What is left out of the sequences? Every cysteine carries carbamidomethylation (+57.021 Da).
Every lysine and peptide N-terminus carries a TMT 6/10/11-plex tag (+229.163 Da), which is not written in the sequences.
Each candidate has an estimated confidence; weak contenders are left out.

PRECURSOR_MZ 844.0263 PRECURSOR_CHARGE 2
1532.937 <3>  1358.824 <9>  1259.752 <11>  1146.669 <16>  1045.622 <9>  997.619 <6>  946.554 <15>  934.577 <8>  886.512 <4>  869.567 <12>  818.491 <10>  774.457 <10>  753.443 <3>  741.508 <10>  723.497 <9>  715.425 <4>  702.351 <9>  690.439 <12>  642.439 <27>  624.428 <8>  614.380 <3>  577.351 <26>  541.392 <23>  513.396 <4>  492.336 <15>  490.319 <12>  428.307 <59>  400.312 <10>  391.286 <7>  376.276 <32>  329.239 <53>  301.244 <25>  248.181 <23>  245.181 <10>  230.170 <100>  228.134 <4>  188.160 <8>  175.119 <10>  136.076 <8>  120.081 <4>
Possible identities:
  VVITVQQLSNK (0.99)
Modifications: only the fixed ones; Formula: C70[13C]8H137N17[15N]2O21; Calculated monoisotopic mass: 1686.0446 Da; Intensity explained: 79%; Cleavages seen: 10 of 10; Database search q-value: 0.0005; Source protein: Rab GTPase-activating protein 1-like (RABGAP1L, Q5R372); Position in protein: 313-323; Taxon: Homo sapiens; Order not fixed by the main ion series: none
Fragment matches:
y1: 376.28
y2: 490.32
y3: 577.35
y4: 690.44
y5: 818.49
y6: 946.55
y7: 1045.62
y8: 1146.67
y9: 1259.75
y10: 1358.82
b1: 329.24
b2: 428.31
b3: 541.39
b4: 642.44
b5: 741.51
b6: 869.57
b7: 997.62
b4-H2O: 624.43
b5-H2O: 723.50
a1: 301.24
a2: 400.31
a3: 513.40
VQ internal: 228.13
whole tag: 230.17

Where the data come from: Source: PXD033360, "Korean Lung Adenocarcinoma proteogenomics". The sample under study is from Homo sapiens. Sample details: material: lung tissue; clinical group: never-smoker lung adenocarcinoma without EGFR or ALK alteration; extract: tryptic peptides, high-pH reversed-phase fraction, global proteome; fraction: 2. Proteins were digested with trypsin. Precursors were fragmented using HCD; instrument: Q Exactive.